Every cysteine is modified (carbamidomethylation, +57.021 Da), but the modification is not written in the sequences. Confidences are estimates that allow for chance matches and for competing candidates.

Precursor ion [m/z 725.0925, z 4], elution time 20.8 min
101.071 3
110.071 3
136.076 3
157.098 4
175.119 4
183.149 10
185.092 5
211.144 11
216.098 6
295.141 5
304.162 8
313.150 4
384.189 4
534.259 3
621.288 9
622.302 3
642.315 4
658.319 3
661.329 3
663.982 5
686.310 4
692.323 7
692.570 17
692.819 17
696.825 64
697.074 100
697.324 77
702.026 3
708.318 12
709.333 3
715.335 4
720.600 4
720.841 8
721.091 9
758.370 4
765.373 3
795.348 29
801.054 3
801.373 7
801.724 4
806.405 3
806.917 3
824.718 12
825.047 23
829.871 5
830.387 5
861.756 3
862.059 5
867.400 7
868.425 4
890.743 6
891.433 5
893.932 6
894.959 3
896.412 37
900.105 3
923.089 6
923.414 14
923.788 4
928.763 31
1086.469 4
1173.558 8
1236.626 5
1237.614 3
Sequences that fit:
  IPSQAQEYGHKEN[Deamidated]KISYQSSSTEER | probable
Mods: deamidation on N13; Formula: C122H189N35O47; Calculated monoisotopic mass: 2896.3475 Da; Matched intensity: 76%; Bond coverage: 15 of 24; Source protein: Semenogelin-2 (SEMG2, Q02383); Position in protein: 392-416; Protein's organism: Homo sapiens; Neutral mass: 2896.341 Da; Order not shown by the fragments: A5-E7, Y8-H10, E12-S16, T22-E23
Peaks accounted for: 697.074 y24++++ M+1, 697.324 y24++++ M+2, 696.825 y24++++, 896.412 y23+++, 928.763 y24+++, 795.348 y7, 825.047 y21+++ M+1, 923.414 y8, 824.718 y21+++, 708.318 y6, 211.144 b2, 183.149 a2, 621.288 y5, 721.091 parent-NH3++++ M+1, 720.841 parent-NH3++++, 1173.558 b21-H2O++, 304.162 y2, 867.400 y22+++, 893.932 y15++, 295.141 internal PSQ-H2O, 829.871 y14++, 1086.469 y9, 715.335 y18+++, 313.150 internal PSQ, 175.119 y1, 384.189 internal PSQA, 720.600 parent-H2O++++, 136.076 Y immonium, 534.259 y4, 110.071 H immonium, 101.071 Q immonium

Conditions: Sample: Homo sapiens. Enzymatic digestion was performed using trypsin. Fragmentation mode: HCD.